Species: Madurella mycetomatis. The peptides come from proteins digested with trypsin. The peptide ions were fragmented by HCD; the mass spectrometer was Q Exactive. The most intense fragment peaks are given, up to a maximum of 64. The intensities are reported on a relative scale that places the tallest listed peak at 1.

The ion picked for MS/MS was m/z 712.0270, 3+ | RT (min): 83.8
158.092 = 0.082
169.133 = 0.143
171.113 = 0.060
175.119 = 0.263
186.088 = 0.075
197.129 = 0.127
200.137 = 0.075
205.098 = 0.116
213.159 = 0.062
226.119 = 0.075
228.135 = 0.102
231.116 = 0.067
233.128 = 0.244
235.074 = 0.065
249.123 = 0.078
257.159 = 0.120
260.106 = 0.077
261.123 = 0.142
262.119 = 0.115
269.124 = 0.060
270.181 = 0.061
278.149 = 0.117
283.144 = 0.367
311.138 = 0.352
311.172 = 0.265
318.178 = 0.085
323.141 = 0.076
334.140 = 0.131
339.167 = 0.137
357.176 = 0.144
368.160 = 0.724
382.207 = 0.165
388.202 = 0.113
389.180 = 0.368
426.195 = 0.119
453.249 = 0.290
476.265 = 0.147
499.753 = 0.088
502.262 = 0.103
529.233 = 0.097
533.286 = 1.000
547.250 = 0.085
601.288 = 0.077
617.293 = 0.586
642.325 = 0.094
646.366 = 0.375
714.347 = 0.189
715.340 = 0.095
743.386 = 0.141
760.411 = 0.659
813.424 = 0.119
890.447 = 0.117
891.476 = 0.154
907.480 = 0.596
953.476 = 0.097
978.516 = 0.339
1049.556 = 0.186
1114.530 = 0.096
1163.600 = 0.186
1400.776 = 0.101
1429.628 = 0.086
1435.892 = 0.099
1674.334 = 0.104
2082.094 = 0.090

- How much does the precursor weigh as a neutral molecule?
  In daltons, 2133.059, from (m/z − 1.00728) × 3.

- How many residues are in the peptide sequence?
  Residue count: 20.

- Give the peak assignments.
  y1 at 175.119, y4 at 476.265, y5 at 533.286, y6 at 646.366, y7 at 760.411, y8 at 907.480, y9 at 978.516, y10 at 1049.556, y11 at 1163.600, b5 at 547.250, y1-NH3 at 158.092, y2-NH3 at 257.159, y3-NH3 at 388.202, y7-NH3 at 743.386, y8-NH3 at 890.447, b6-H2O at 642.325, b9-H2O at 953.476, a3 at 228.135, int(PV-CO) at 169.133, int(IG) at 171.113, int(NA) at 186.088, int(PV) at 197.129, int(MV) at 231.116, int(PY-CO) at 233.128, int(GAM) at 260.106, int(PY) at 261.123, int(FN) at 262.119, int(PVN) at 311.172, int(QLD) at 357.176, int(PVNA) at 382.207, int(PYQ) at 389.180, int(DPVN) at 426.195, int(PYQL) at 502.262, int(PYQLD) at 617.293, int(PYQLDP) at 714.347

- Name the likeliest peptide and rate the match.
  GTPYQLDPVNAAFNIGAMVR - 99%

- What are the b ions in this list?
  b5.